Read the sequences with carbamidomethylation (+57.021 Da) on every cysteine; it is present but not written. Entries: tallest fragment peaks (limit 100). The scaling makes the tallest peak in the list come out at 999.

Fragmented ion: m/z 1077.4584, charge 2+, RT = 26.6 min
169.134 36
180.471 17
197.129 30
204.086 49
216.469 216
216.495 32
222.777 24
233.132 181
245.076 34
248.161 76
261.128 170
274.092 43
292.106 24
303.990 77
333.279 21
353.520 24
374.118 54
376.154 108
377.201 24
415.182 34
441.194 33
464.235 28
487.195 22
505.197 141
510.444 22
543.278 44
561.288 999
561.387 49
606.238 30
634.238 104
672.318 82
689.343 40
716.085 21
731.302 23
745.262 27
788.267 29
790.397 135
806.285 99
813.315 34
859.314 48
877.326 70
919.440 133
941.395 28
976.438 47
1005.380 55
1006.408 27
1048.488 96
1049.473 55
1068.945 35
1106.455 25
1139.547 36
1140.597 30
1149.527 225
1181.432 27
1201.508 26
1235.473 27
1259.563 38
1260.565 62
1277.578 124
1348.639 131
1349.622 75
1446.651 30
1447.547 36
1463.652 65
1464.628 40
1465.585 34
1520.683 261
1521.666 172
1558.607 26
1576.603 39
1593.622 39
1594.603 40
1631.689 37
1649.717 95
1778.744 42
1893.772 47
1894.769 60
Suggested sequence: M(ox)LDEEGDAQTEETQPSETK
Estimated confidence: 0.99
PTMs: oxidation on M1 | Elemental formula: C85H136N22O41S | Calculated mass: 2152.8954 Da | Error: +3.2 ppm | Backbone bonds with an ion: 16 of 18 | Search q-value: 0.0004 | Measured neutral mass: 2152.902 Da | Order taken from the database: M1-L2, T18-K19
Peaks accounted for: {"248.161": "y(2)+ +TK", "377.201": "y(3)+ +E", "464.235": "y(4)+ +S", "561.288": "y(5)+ +P", "689.343": "y(6)+ +Q", "790.397": "y(7)+ +T", "919.440": "y(8)+ +E", "1048.488": "y(9)+ +E", "1149.527": "y(10)+ +T", "1277.578": "y(11)+ +Q", "1348.639": "y(12)+ +A", "1463.652": "y(13)+ +D", "1520.683": "y(14)+ +G", "1649.717": "y(15)+ +E", "1778.744": "y(16)+ +E", "1893.772": "y(17)+ +D", "261.128": "b(2)+ +M(ox)L", "376.154": "b(3)+ +D", "505.197": "b(4)+ +E", "634.238": "b(5)+ +E", "806.285": "b(7)+ +GD", "877.326": "b(8)+ +A", "1005.380": "b(9)+ +Q", "1235.473": "b(11)+ +TE", "1465.585": "b(13)+ +ET", "1593.622": "b(14)+ +Q", "543.278": "y(5)-H2O+", "672.318": "y(6)-NH3+", "1259.563": "y(11)-H2O+", "1260.565": "y(11)-NH3+", "1631.689": "y(15)-H2O+", "197.129": "b(2)-CH4SO+", "487.195": "b(4)-H2O+", "788.267": "b(7)-H2O+", "859.314": "b(8)-H2O+", "1447.547": "b(13)-H2O+", "1576.603": "b(14)-NH3+", "233.132": "a(2)+", "1068.945": "prec-NH3++", "245.076": "int DE", "374.118": "int DEE", "415.182": "int PSET", "1894.769": "y(17)+ isotope"}

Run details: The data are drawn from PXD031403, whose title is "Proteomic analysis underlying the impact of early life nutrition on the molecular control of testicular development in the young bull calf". The sample material stems from Bos taurus. Sample conditions: material: testes parenchyma. Proteolysis was carried out with trypsin. These are HCD spectra acquired on Q Exactive.